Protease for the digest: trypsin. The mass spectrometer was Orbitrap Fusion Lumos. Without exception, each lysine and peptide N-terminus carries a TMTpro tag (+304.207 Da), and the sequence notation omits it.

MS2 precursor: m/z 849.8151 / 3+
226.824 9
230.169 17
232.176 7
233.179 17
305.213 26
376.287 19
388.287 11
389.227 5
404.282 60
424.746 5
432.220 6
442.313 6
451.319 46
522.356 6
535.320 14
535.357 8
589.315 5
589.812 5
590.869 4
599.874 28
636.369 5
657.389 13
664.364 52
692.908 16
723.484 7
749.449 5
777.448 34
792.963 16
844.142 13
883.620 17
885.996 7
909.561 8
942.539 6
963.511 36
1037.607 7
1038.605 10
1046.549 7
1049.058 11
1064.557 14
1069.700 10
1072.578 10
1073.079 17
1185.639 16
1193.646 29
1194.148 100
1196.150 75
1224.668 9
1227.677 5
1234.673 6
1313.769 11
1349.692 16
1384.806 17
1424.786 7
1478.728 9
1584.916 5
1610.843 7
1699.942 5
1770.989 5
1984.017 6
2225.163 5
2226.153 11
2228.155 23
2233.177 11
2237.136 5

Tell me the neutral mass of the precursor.
The expression (m/z − 1.00728) × 3 evaluates to 2546.423 Da.

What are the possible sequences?
VMEIADTVADEWKK - 99%

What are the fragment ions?
* 451.319 = y1
* 883.620 = y2
* 442.313 = y2++
* 1069.700 = y3
* 535.357 = y3++
* 599.874 = y4++
* 1313.769 = y5
* 657.389 = y5++
* 1384.806 = y6
* 692.908 = y6++
* 1584.916 = y8
* 792.963 = y8++
* 1699.942 = y9
* 1770.989 = y10
* 885.996 = y10++
* 942.539 = y11++
* 1072.578 = y13++
* 404.282 = b1
* 535.320 = b2
* 664.364 = b3
* 777.448 = b4
* 963.511 = b6
* 1064.557 = b7
* 1234.673 = b9
* 1349.692 = b10
* 1478.728 = b11
* 1049.058 = b13++
* 590.869 = y4-H2O++
* 1046.549 = b7-H2O
* 376.287 = a1
* 636.369 = a3
* 749.449 = a4
* 844.142 = precursor-NH3+++
* 305.213 = whole tag
* 1073.079 = y13++ iso1

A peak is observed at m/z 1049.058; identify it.
m/z 1049.058 is identified as b13++, representing the first 13 residues (VMEIADTVADEWK), charge 2+.

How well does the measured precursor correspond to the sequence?
The calculated m/z equals 849.8151; accordingly, the error equals 0.0 ppm.